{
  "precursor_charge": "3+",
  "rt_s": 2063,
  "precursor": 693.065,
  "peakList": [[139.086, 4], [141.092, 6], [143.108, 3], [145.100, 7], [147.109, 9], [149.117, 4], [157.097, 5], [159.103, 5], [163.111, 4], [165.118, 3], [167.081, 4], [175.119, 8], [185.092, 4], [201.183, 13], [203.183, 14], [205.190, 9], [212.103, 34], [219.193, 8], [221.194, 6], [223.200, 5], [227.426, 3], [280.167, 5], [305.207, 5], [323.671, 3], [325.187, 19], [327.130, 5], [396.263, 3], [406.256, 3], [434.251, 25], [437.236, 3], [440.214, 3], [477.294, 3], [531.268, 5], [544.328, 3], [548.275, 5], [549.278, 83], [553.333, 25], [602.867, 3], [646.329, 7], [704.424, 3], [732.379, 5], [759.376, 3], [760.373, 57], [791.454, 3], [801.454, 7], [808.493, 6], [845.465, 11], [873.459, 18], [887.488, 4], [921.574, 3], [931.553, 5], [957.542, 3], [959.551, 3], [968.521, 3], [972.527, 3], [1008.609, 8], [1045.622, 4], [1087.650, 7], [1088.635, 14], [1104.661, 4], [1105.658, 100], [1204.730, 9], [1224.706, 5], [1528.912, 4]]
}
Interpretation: (+304.21)-EDPNLVPSISNK(+304.21)R (prob. 99%)
Modified residues: an iTRAQ 8-plex tag on the N-terminus and an iTRAQ 8-plex tag on K12 | Formula: C76[13C]14H153N25[15N]2O28 | Share of listed intensity explained: 75% | Order taken from the database: S10-K12
Assigned peaks: {"int. PS-CO": 157.097, "int. PS-H2O": 167.081, "y1": 175.119, "int. PS": 185.092, "int. PN": 212.103, "int. PNL": 325.187, "int. DPN": 327.130, "a1": 406.256, "b1": 434.251, "int. DPNL": 440.214, "b2-H2O": 531.268, "y7-H2O^2": 544.328, "b2": 549.278, "y7^2": 553.333, "y8^2": 602.867, "b3": 646.329, "y3-NH3": 704.424, "a4": 732.379, "b4": 760.373, "y4-NH3": 791.454, "y4": 808.493, "a5": 845.465, "b5": 873.459, "y5": 921.574, "int. PSISNK(+304.21)": 931.553, "b6": 972.527, "y6": 1008.609, "y7-H2O": 1087.650, "y7-NH3": 1088.635, "y7": 1105.658, "y8": 1204.730, "y11": 1528.912}

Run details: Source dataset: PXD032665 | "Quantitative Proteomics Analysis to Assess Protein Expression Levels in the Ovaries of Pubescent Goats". Species of origin: Capra hircus. Sample conditions: strain: Anhui white goat; material: ovary; itraq mix: prepubertal and pubertal ovaries. Proteolytic enzyme: trypsin. MS/MS acquired on Q Exactive HF.